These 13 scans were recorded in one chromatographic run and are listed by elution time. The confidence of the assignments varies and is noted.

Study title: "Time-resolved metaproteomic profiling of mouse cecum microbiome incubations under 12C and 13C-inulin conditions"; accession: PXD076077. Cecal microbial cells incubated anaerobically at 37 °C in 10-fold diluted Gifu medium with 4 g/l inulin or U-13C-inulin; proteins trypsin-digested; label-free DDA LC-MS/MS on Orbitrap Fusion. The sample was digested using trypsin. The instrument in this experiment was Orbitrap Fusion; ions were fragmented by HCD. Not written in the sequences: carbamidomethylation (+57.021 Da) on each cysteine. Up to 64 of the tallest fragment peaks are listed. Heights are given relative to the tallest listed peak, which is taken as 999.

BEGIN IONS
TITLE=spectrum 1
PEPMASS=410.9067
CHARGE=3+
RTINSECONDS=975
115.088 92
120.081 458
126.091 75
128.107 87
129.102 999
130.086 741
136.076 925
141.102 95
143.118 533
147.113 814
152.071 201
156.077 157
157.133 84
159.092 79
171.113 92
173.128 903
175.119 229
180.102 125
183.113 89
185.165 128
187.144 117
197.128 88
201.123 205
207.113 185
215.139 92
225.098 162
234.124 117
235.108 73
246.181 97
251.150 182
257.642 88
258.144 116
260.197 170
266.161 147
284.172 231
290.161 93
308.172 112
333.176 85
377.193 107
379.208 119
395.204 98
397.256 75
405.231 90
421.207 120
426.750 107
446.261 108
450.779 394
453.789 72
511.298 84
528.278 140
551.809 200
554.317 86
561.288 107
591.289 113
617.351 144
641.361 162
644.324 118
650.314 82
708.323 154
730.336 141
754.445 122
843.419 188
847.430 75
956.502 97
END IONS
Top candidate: KSDIREELLK (confidence 99%)
Theoretical neutral mass: 1229.6980 Da | Error: +0.3 ppm | Share of listed intensity explained: 30% | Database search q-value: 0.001 | Stretches of unproven order: S2-D3, I4-E7
Fragment ions:
147.113: y1+
260.197: y2+
187.144: y3++
450.779: y7++
551.809: y9++
129.102: y1-H2O+
130.086: y1-NH3+
421.207: b7-NH3++
405.231: parent-NH3+++
528.278: internal-IREE

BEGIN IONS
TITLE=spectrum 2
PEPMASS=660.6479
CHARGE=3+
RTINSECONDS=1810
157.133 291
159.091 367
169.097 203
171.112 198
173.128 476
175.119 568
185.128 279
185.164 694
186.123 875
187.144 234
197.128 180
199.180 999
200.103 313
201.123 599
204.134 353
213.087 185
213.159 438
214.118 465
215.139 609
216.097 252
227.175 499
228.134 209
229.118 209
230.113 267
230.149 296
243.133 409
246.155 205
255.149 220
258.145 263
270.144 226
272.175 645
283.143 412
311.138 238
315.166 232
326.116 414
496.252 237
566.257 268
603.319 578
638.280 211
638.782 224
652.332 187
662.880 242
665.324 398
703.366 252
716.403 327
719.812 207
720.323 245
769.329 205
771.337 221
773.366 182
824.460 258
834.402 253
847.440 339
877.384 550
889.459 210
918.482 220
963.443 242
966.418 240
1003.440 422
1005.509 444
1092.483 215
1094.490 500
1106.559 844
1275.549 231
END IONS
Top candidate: IIVDTYGGSAPHGGGCFSGK (confidence 90%)
Theoretical neutral mass: 1978.9207 Da | Error: +0.6 ppm | Share of listed intensity explained: 21% | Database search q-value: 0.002 | Stretches of unproven order: V3-T5, G7-A10, P11-H12, G13-S18, G19-K20
Fragment ions:
204.134: y2+
769.329: y8+
1003.440: y10+
1275.549: y14+
638.280: y14++
719.812: y15++
877.384: y18++
227.175: b2+
186.123: y2-H2O+
199.180: a2+
638.782: y14++ isotope

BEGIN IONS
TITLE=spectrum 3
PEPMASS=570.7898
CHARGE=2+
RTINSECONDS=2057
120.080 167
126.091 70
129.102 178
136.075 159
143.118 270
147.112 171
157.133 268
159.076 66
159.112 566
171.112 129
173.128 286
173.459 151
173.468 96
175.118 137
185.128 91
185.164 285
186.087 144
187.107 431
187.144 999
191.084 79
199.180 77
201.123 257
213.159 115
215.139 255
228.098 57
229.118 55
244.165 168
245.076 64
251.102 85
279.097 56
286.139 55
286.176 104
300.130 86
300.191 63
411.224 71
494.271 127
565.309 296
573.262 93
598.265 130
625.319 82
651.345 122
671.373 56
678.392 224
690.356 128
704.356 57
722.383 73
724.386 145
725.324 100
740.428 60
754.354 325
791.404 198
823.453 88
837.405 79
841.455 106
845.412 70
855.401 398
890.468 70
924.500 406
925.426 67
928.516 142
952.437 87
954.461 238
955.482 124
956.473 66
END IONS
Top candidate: SVVTGVEM[Oxidation]FR (confidence 99%)
Theoretical neutral mass: 1139.5645 Da | Error: +0.5 ppm | Share of listed intensity explained: 29% | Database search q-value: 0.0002 | Stretches of unproven order: S1-V2, G5-V6, E7-F9
Fragment ions:
175.118: y1+
598.265: y4+
754.354: y6+
855.401: y7+
954.461: y8+
187.107: b2+
286.176: b3+
690.356: y6-CH4SO+
791.404: y7-CH4SO+
890.468: y8-CH4SO+
159.112: a2+
286.139: internal-GVE
300.191: internal-VVT
120.080: immonium F
Probable second peptide in the scan: TITVVVDTYK, charge 2, m/z 569.82; its peaks: y1+ 147.112, b2+ 215.139, y3+ 411.224, y5+ 625.319, y6+ 724.386, y7+ 823.453, y8+ 924.500

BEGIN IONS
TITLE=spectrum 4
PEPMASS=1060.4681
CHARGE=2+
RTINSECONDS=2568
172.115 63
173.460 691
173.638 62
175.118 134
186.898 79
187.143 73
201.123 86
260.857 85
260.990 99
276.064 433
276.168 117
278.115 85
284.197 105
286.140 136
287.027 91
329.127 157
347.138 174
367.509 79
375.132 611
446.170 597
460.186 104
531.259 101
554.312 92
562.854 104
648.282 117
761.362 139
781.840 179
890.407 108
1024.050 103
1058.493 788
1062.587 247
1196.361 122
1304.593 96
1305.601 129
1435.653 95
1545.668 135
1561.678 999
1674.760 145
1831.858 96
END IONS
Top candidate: CDVALPCATQNELEADDAK (confidence 90%)
Theoretical neutral mass: 2118.9198 Da | Error: +0.9 ppm | Share of listed intensity explained: 51% | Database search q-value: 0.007 | Stretches of unproven order: C1-D2, P6-C7, A8-N11, E14-K19
Fragment ions:
648.282: y6+
761.362: y7+
890.407: y8+
1304.593: y12+
1561.678: y14+
1674.760: y15+
276.064: b2+
375.132: b3+
446.170: b4+
201.123: y2-NH3+
347.138: a3+
284.197: internal-VAL
286.140: internal-DVA
329.127: internal-PCA
1305.601: y12+ isotope

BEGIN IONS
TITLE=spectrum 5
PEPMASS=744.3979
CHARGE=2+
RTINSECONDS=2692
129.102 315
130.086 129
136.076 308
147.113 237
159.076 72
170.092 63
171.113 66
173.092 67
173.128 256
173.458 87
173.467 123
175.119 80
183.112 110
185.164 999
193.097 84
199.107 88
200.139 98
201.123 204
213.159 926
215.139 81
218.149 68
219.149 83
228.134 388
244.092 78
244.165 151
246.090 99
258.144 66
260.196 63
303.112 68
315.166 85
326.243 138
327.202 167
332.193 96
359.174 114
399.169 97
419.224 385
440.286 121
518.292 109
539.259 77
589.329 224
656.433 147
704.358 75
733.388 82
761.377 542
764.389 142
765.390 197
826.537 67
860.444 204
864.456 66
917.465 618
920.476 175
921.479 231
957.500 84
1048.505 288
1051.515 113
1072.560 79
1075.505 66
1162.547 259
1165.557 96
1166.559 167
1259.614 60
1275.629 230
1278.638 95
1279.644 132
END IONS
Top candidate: IVLNMGVGDAVSNAK (confidence 99%)
Theoretical neutral mass: 1486.7814 Da | Error: -0.1 ppm | Share of listed intensity explained: 66% | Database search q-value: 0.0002 | Stretches of unproven order: I1-V2
Fragment ions:
147.113: y1+
218.149: y2+
332.193: y3+
419.224: y4+
518.292: y5+
589.329: y6+
704.358: y7+
761.377: y8+
860.444: y9+
917.465: y10+
1048.505: y11+
1162.547: y12+
1275.629: y13+
213.159: b2+
326.243: b3+
440.286: b4+
129.102: y1-H2O+
130.086: y1-NH3+
200.139: y2-H2O+
201.123: y2-NH3+
315.166: y3-NH3+
185.164: a2+
171.113: internal-AV
228.134: internal-LN
244.092: internal-GDA
246.090: internal-NM
258.144: internal-AVS
303.112: internal-NMG
327.202: internal-VLN
359.174: internal-LNM

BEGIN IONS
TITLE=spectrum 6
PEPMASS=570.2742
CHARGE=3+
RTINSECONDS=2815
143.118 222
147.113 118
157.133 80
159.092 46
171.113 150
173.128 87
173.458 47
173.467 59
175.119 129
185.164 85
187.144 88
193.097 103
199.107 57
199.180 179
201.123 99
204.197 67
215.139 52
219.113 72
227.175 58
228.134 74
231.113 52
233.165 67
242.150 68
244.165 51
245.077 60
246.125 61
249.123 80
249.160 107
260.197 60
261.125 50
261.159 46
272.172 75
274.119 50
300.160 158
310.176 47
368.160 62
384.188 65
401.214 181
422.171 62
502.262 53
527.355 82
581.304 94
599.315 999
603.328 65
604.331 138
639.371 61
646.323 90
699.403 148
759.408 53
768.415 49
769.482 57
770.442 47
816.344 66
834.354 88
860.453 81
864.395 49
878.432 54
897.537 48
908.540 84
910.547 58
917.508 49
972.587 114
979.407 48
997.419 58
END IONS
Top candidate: LM[Oxidation]ETVDEYIPTPER (confidence 99%)
Theoretical neutral mass: 1707.8026 Da | Error: -1.0 ppm | Share of listed intensity explained: 33% | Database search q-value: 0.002 | Stretches of unproven order: L1-M2, E3-E7, P12-E13
Fragment ions:
175.119: y1+
401.214: y3+
502.262: y4+
599.315: y5+
300.160: y5++
261.125: b2+
834.354: b7+
997.419: b8+
384.188: y3-NH3+
581.304: y5-H2O+
816.344: b7-H2O+
979.407: b8-H2O+

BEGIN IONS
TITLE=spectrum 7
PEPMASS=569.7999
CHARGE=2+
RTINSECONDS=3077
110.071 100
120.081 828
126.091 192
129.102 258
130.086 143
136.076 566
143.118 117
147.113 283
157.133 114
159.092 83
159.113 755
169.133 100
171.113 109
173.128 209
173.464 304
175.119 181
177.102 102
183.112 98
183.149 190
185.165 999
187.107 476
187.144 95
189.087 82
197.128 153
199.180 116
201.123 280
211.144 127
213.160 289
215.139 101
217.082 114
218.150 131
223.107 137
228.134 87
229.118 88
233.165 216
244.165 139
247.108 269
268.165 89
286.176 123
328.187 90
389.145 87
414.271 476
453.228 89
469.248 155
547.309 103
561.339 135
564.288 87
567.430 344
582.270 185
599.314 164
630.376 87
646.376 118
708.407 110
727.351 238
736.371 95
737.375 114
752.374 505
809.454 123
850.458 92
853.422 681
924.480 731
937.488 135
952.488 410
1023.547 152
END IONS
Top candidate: SVVTGIEMFR (confidence 99%)
Theoretical neutral mass: 1137.5852 Da | Error: +0.0 ppm | Share of listed intensity explained: 30% | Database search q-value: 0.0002 | Stretches of unproven order: S1-V2, G5-I6, M8-F9
Fragment ions:
175.119: y1+
453.228: y3+
582.270: y4+
752.374: y6+
853.422: y7+
952.488: y8+
187.107: b2+
286.176: b3+
268.165: b3-H2O+
159.113: a2+
120.081: immonium F

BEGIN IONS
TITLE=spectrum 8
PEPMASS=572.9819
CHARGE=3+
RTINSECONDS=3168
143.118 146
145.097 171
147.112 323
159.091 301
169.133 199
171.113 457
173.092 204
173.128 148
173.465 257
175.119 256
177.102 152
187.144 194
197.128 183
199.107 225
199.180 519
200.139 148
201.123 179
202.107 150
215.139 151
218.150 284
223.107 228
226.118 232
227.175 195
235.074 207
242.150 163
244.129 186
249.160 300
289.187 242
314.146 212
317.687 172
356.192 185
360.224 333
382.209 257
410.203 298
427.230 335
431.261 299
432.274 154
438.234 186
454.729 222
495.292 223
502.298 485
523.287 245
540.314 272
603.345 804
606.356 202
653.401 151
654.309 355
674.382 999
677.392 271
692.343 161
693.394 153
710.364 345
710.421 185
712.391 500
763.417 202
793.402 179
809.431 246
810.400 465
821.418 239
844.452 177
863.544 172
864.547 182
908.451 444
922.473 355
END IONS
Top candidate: LGANAILGVSM[Oxidation]ATAAAAAK (confidence 99%)
Theoretical neutral mass: 1715.9240 Da | Error: -0.1 ppm | Share of listed intensity explained: 57% | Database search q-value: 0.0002 | Stretches of unproven order: L1-G2
Fragment ions:
147.112: y1+
218.150: y2+
289.187: y3+
145.097: y3++
360.224: y4+
431.261: y5+
502.298: y6+
603.345: y7+
674.382: y8+
821.418: y9+
908.451: y10+
454.729: y10++
171.113: b2+
242.150: b3+
356.192: b4+
427.230: b5+
540.314: b6+
653.401: b7+
710.421: b8+
200.139: y2-H2O+
201.123: y2-NH3+
844.452: y10-CH4SO+
410.203: b5-NH3+
523.287: b6-NH3+
693.394: b8-NH3+
143.118: a2+
173.092: internal-AT
199.180: internal-IL-CO
226.118: internal-GVS-H2O
227.175: internal-IL
235.074: internal-SM[Oxidation]
244.129: internal-GVS
314.146: internal-GANA

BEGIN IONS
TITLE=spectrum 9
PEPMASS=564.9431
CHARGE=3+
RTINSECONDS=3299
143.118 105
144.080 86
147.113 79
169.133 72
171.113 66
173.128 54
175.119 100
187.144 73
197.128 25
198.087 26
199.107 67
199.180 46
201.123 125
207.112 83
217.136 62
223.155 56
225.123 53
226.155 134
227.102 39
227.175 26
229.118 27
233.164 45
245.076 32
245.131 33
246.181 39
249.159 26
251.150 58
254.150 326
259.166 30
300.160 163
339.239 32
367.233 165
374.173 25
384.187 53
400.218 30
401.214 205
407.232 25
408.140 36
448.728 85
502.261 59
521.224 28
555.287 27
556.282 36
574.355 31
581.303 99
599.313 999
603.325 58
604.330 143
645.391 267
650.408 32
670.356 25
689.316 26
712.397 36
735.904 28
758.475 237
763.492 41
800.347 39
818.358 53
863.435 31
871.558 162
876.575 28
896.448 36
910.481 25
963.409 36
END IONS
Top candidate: LMETVDEYIPTPER (confidence 99%)
Theoretical neutral mass: 1691.8076 Da | Error: -0.1 ppm | Share of listed intensity explained: 39% | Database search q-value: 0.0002 | Stretches of unproven order: L1-M2, T4-D6, P12-E13
Fragment ions:
175.119: y1+
401.214: y3+
502.261: y4+
599.313: y5+
300.160: y5++
712.397: y6+
245.131: b2+
374.173: b3+
689.316: b6+
818.358: b7+
384.187: y3-NH3+
581.303: y5-H2O+
556.282: b5-H2O+
800.347: b7-H2O+
963.409: b8-H2O+
217.136: a2+
408.140: internal-DEY
521.224: internal-DEYI

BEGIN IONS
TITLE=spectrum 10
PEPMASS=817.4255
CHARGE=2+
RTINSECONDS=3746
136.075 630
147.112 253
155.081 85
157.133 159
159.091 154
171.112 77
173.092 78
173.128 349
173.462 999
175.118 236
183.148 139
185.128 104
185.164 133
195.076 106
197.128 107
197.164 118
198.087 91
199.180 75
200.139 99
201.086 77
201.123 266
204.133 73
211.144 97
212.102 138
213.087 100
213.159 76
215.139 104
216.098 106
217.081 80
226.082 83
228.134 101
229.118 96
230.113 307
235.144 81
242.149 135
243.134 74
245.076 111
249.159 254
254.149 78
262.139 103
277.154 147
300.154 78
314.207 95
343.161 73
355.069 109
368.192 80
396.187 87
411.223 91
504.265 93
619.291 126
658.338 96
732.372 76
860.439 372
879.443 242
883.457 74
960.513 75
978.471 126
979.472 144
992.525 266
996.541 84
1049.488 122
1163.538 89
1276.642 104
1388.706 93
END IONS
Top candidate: TQQNGIIFIDEIDK (confidence 99%)
Theoretical neutral mass: 1632.8359 Da | Error: +0.3 ppm | Share of listed intensity explained: 18% | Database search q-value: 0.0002 | Stretches of unproven order: T1-Q2, Q3-I6, E11-I12
Fragment ions:
147.112: y1+
262.139: y2+
504.265: y4+
619.291: y5+
732.372: y6+
879.443: y7+
992.525: y8+
230.113: b2+
212.102: b2-H2O+
213.087: b2-NH3+

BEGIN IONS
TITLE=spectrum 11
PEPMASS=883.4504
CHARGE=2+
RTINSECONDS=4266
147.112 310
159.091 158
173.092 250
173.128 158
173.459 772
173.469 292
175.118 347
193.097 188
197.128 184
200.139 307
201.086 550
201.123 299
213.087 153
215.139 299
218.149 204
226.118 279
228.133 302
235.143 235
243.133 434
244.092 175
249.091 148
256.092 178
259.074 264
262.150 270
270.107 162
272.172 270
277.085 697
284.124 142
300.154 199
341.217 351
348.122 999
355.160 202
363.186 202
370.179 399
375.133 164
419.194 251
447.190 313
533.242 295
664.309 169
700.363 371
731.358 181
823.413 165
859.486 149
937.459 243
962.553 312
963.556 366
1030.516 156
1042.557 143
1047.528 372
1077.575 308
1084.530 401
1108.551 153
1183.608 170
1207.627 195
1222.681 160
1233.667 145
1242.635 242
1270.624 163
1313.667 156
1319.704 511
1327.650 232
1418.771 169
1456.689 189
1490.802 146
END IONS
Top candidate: M[Oxidation]EAVLEDPYILITDK (confidence 99%)
Theoretical neutral mass: 1764.8856 Da | Error: +0.4 ppm | Share of listed intensity explained: 31% | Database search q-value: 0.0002 | Stretches of unproven order: M1-E2, L5-E6, P8-I12, T13-D14
Fragment ions:
147.112: y1+
363.186: y3+
962.553: y8+
1077.575: y9+
1319.704: y11+
1418.771: y12+
277.085: b2+
348.122: b3+
447.190: b4+
213.087: b2-CH4SO+
259.074: b2-H2O+
284.124: b3-CH4SO+
249.091: a2+
419.194: a4+
300.154: internal-EAV
963.556: y8+ isotope

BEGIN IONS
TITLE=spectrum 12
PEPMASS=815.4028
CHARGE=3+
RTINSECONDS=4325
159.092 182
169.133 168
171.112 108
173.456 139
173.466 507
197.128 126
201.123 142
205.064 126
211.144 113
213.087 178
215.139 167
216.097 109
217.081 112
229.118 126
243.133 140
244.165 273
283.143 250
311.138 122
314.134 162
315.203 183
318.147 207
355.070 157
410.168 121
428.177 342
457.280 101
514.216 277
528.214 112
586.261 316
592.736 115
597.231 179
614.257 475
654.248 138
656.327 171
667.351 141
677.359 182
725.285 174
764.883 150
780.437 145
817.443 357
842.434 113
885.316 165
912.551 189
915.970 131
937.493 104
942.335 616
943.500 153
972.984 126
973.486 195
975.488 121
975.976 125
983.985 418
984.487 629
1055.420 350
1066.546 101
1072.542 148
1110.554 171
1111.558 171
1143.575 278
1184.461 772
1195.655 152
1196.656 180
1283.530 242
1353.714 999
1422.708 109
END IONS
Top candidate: GVDDLDFFIGDEAIEKPTYATK (confidence 60%); DIVGDDFQQAYLLEGIKDYNK (confidence 5%); other (confidence 35%)
More than one peptide fits the precursor and some of the fragments.
Fragment ions (top candidate):
937.493: y8+
1422.708: y13+
972.984: y17++
973.486: y17++ isotope

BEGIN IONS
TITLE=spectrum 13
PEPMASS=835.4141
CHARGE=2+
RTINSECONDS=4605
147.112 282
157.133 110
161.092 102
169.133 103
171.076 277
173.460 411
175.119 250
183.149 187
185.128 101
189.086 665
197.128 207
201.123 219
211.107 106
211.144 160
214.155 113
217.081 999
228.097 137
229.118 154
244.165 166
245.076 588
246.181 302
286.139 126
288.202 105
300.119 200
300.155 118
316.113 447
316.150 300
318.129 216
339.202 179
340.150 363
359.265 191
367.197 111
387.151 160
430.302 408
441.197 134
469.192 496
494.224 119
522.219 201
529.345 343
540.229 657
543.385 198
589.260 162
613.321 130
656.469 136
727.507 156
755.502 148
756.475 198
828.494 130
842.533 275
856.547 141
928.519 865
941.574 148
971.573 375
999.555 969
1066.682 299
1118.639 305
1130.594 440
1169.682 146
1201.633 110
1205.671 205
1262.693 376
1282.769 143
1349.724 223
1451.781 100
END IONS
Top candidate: [Gln->pyro-Glu]-QLDEAMAGDNIGALLR (confidence 99%)
Theoretical neutral mass: 1668.8141 Da | Error: -0.3 ppm | Share of listed intensity explained: 34% | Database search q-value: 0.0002 | Stretches of unproven order: Q1-D3, G8-D9, N10-I11, G12-L14
Fragment ions:
175.119: y1+
288.202: y2+
529.345: y5+
756.475: y7+
928.519: y9+
999.555: y10+
1130.594: y11+
1201.633: y12+
340.150: b3+
469.192: b4+
540.229: b5+
522.219: b5-H2O+
197.128: a2+
441.197: a4+
316.113: internal-DEA
Probable second peptide in the scan: SETSGSFEDALLAIVK, charge 2, m/z 833.93; its peaks: y1+ 147.112, b2+ 217.081, y2+ 246.181, b3+ 318.129, y3+ 359.265, y4+ 430.302, y5+ 543.385, y6+ 656.469, y7+ 727.507, y8+ 842.533, y9+ 971.573, y10+ 1118.639, y11+ 1205.671, y12+ 1262.693, y13+ 1349.724